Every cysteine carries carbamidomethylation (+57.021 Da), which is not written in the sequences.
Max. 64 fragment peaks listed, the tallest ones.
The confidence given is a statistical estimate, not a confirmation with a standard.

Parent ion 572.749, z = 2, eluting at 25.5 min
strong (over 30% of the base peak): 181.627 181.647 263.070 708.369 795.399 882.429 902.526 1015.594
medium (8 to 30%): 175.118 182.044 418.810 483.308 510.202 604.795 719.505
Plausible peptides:
#1 DM(ox)SSYADALR (prob. 85%)
Mods: oxidation on M2 | Theoretical neutral mass: 1143.4866 Da | Matched intensity: 40% | Backbone bonds with an ion: 4 of 9 | Source protein: V-type proton ATPase subunit B (VMA2, P16140) | Protein positions: 280-289 | Residues whose order the peaks leave open: D1-M2, Y5-L9
Peak assignments: y8 (882.429), y7 (795.399), b2 (263.070), y6 (708.369), y1 (175.118)

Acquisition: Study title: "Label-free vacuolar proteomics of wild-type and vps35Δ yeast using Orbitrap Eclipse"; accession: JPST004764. Organism: Saccharomyces cerevisiae. Sample details: strain: BY4741; material: isolated vacuoles; genotype: wild type; time: stationary phase. The protein sample was treated with trypsin for digestion. For these measurements the instrument was Orbitrap Eclipse and fragmentation was done by HCD.